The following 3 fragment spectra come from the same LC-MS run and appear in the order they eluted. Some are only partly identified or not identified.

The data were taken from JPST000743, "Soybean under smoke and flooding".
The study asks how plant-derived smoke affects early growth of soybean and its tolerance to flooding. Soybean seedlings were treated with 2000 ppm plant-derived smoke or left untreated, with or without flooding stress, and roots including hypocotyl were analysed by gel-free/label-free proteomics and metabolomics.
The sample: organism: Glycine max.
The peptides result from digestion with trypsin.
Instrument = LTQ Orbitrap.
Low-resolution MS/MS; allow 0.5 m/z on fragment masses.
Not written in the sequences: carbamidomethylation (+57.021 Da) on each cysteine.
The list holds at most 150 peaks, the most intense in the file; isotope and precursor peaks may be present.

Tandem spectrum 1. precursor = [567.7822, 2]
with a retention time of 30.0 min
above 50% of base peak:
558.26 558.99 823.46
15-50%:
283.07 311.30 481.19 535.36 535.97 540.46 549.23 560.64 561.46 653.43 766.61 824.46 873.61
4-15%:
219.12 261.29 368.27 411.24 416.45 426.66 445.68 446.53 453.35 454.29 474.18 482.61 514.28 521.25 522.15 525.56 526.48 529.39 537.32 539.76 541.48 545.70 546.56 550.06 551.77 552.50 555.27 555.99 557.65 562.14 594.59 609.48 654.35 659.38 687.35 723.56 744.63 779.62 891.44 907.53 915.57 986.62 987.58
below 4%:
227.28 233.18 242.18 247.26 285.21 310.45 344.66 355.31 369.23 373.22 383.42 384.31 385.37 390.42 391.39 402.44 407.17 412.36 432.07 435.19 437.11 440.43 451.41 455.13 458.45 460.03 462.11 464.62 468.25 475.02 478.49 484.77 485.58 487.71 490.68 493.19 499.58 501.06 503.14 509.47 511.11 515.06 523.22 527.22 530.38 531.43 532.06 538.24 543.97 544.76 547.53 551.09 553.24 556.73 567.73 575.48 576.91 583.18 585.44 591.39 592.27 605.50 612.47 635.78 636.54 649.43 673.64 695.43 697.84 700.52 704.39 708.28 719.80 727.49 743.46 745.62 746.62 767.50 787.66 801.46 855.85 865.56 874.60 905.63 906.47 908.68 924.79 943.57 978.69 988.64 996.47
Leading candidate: M[Oxidation]YGLIETYK via the M+1 peak, 0.99
Elemental formula: C52H80N10O16S | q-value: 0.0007 | Residues the ladder does not order: none
Identified fragments:
mz,ion
283.07,a2+
310.45,y2+
311.30,b2+
368.27,b3+
369.23,b3+ isotope
453.35,a4+
481.19,b4+
540.46,y4+
541.48,y4+ isotope
558.26,precursor-H2O++
594.59,b5+
653.43,y5+
654.35,y5+ isotope
723.56,b6+
766.61,y6+
767.50,y6+ isotope
823.46,y7+
986.62,y8+
987.58,b8+
988.64,b8+ isotope

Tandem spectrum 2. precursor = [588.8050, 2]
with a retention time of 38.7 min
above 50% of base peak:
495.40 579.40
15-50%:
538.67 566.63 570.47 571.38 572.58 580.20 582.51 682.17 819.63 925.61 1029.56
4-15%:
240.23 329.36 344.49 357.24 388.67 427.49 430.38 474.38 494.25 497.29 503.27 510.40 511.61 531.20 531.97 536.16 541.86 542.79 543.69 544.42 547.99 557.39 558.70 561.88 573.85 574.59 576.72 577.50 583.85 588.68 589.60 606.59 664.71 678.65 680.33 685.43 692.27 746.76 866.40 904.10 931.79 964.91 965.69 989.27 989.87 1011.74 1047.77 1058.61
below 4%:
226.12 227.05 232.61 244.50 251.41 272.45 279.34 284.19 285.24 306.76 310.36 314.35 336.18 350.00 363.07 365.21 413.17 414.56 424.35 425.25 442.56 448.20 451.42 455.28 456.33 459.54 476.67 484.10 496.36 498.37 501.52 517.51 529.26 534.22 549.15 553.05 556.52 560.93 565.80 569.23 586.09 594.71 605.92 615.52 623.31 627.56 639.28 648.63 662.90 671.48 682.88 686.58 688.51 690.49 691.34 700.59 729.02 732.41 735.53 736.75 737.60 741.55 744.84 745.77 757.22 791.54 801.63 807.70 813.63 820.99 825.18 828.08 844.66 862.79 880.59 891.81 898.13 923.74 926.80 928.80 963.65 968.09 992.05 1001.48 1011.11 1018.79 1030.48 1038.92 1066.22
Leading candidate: VSGIHWWYK via the M+1 peak, 0.99
Elemental formula: C59H78N14O12 | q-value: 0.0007 | Residues the ladder does not order: V1-S2, G3-I4
Identified fragments:
mz,ion
310.36,y2+
357.24,b4+
494.25,b5+
495.40,y7++
579.40,precursor-H2O++
680.33,b6+
682.17,y4+
819.63,y5+
866.40,b7+
1029.56,b8+
1030.48,b8+ isotope
1058.61,y8-H2O+

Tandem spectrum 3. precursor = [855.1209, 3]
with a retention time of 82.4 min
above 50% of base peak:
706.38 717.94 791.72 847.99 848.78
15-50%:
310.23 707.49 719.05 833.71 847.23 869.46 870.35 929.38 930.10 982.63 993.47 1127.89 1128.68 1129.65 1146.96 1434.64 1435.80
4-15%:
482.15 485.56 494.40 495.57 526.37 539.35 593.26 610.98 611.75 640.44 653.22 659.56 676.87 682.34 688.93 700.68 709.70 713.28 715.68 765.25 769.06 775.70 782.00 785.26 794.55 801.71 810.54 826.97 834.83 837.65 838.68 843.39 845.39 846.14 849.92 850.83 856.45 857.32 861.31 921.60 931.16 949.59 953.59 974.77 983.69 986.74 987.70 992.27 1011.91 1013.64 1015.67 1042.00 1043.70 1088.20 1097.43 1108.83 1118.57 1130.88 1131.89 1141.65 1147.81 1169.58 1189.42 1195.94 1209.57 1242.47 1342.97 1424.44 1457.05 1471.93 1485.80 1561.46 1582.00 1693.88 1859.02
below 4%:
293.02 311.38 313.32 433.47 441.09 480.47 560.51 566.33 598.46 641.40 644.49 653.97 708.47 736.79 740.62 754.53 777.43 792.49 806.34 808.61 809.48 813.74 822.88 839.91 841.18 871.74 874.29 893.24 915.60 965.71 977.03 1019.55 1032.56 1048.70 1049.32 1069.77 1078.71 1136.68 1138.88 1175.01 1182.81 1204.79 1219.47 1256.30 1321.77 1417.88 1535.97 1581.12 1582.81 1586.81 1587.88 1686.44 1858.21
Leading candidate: N[Deamidated]GVPIGTPTPLSWLFIYPEGIYK, 0.80 or other, 0.20
Identified fragments:
mz,ion
310.23,y2+
539.35,b6+
640.44,b7+
641.40,b7+ isotope
706.38,y6+
707.49,y6+ isotope
717.94,b14++
791.72,b15++
847.99,b16++
869.46,y7+
870.35,y7+ isotope
929.38,b17++
982.63,y8+
983.69,y8+ isotope
1042.00,y18++
1048.70,b11+
1127.89,b21++
1129.65,y9+
1146.96,y20++
1321.77,b13+
1417.88,b14-NH3+
1582.00,b15+
1582.81,b15+ isotope